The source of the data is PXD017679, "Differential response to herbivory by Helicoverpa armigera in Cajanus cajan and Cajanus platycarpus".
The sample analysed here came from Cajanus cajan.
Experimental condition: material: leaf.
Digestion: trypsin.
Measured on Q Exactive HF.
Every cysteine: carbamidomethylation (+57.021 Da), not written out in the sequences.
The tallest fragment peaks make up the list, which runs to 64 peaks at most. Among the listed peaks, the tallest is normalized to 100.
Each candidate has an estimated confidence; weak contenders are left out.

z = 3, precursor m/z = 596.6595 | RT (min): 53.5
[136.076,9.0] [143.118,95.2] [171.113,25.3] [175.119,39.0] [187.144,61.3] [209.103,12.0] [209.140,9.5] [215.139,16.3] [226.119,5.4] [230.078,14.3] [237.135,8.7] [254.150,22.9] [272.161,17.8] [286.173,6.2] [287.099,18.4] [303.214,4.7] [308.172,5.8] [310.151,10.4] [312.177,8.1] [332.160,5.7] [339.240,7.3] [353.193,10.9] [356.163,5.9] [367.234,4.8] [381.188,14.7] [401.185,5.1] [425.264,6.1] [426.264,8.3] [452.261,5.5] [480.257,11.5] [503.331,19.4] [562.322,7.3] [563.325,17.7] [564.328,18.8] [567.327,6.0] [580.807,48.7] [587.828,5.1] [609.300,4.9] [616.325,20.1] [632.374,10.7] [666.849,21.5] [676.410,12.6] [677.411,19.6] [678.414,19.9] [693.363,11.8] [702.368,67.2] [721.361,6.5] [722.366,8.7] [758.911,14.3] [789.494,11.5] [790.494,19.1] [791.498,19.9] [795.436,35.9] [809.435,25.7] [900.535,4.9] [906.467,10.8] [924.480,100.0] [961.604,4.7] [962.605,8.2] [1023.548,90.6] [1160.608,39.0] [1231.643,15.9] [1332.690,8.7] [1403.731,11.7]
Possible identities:
1. GITIATAHVEYETVKR: secure, 99%
Modifications: none; Molecular formula: C79H130N22O25; Theoretical neutral mass: 1786.9577 Da; Share of listed intensity explained: 74%; Backbone bonds with an ion: 13 of 15; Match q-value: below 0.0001; Source protein: Elongation factor Tu (KK1_009901, A0A151TUE2); Residues: 114-129; Organism: Cajanus cajan; Residues the ladder does not order: G1-I2, T13-V14
Peak identities: 175.119 y1 +R, 303.214 y2 +K, 503.331 y4 +TV, 632.374 y5 +E, 795.436 y6 +Y, 924.480 y7 +E, 1023.548 y8 +V, 1160.608 y9 +H, 580.807 y9^2, 1231.643 y10 +A, 616.325 y10^2, 1332.690 y11 +T, 666.849 y11^2, 1403.731 y12 +A, 702.368 y12^2, 758.911 y13^2 +I, 809.435 y14^2 +T, 171.113 b2 +GI, 272.161 b3 +T, 906.467 y7-H2O, 693.363 y12-H2O^2, 254.150 b3-H2O, 367.234 b4-H2O, 143.118 a2, 187.144 int(IT-CO), 209.103 int(AH), 209.140 int(HV-CO), 215.139 int(IT), 237.135 int(HV), 308.172 int(AHV), 310.151 int(TAH), 381.188 int(ATAH), 136.076 imm. Y